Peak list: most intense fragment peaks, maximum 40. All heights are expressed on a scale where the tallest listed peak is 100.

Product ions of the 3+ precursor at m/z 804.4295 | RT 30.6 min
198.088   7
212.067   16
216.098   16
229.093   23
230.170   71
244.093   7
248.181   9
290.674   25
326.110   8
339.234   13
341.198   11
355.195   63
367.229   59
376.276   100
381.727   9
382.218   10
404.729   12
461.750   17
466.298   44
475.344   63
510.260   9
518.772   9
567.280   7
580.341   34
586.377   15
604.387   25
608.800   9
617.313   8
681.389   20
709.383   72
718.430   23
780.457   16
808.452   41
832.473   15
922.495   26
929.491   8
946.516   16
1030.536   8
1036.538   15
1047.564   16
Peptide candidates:
1. [TMT6plex]-HVNEVNNNTLTNNNEVK[TMT6plex] (near certain)
Calculated monoisotopic mass: 2410.2606 Da
Cleavages seen: 14 of 16
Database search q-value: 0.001
Source protein: protein-serine/threonine phosphatase (PF3D7_1012700, Q8IJR8)
Position in protein: 1239-1255
Species: Plasmodium falciparum
What each peak is: 198.088 int(NT-H2O), 216.098 int(NT), 229.093 int(NN), 230.170 intact tag, 244.093 int(NE), 290.674 b3^2+, 339.234 a1, 355.195 b4^2+, 367.229 b1, 376.276 y1, 404.729 b5^2+, 461.750 b6^2+, 466.298 b2, 475.344 y2, 510.260 b7-NH3^2+, 518.772 b7^2+, 567.280 b8-NH3^2+, 580.341 b3, 586.377 y3-H2O, 604.387 y3, 617.313 b9-H2O^2+, 681.389 a4, 709.383 b4, 718.430 y4, 780.457 a5, 808.452 b5, 832.473 y5, 922.495 b6, 929.491 y6-NH3, 946.516 y6, 1030.536 y7-NH3, 1036.538 b7, 1047.564 y7

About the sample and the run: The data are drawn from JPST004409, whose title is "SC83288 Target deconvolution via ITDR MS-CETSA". The sample originates from Plasmodium falciparum. The sample: run type: fraction series; material: live cells; treatment: SC83288 dose series and vehicle (DMSO); thermal challenge temperature: 37 °C; TMT channels: 10-point SC83288 concentration range and DMSO; fraction: 8. Enzyme: trypsin. Peptides were fragmented with HCD and the spectra were recorded on Q Exactive.